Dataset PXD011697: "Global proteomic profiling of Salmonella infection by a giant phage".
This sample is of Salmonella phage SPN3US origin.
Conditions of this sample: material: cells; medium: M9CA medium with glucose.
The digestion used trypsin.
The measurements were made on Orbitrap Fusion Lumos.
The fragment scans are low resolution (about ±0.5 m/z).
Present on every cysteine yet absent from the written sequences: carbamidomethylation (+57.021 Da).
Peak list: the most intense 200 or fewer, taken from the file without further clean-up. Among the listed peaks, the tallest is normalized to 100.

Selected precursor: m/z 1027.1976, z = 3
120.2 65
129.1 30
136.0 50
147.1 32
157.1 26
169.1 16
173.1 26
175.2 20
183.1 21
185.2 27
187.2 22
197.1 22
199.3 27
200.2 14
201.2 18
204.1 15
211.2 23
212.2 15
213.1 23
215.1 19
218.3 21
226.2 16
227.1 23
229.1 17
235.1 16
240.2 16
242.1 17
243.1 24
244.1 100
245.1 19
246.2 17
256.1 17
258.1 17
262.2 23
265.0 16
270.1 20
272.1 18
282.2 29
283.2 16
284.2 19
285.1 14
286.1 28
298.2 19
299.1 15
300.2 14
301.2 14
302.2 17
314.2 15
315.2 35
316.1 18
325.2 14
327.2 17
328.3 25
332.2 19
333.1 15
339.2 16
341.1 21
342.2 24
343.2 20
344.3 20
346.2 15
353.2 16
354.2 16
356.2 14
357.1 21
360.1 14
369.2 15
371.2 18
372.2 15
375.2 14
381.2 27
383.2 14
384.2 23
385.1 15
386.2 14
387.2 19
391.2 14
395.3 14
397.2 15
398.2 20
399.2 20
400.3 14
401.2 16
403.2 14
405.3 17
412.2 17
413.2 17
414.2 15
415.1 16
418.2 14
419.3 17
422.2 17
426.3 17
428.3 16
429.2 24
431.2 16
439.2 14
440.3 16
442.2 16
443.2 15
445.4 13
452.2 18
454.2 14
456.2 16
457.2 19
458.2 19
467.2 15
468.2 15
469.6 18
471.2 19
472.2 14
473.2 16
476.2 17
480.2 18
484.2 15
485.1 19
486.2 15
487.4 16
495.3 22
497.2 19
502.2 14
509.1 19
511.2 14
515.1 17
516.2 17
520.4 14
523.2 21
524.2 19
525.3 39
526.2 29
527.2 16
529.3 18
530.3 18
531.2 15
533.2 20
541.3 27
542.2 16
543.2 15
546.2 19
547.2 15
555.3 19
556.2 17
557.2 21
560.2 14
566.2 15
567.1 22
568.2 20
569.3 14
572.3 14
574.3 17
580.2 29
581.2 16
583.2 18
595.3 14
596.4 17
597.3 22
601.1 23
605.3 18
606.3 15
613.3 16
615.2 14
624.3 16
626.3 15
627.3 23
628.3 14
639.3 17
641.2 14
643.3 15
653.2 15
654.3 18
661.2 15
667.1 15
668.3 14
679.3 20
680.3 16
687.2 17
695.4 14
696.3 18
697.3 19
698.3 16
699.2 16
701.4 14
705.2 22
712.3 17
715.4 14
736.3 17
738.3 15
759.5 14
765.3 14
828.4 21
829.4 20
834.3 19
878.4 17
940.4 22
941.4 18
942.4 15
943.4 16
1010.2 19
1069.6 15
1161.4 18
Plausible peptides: {"GGFTGGDIEVDGSVSSQFLTALLMTAPLAPK": 0.90}
Molecular formula: C137H219N33O45S
Calculated monoisotopic mass: 3078.5584 Da
Explained intensity: 10%
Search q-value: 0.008
Observed mass: 3078.571 Da
Order not shown by the fragments: G1-F3, T4-E9, V10-L23, M24-T25
Peaks accounted for: y2 = 244.1; immonium F = 120.2; y5 = 525.3; y3 = 315.2; y1 = 147.1; b3 = 262.2; y8 = 828.4; b9 = 834.3; y6 = 596.4; y4 = 428.3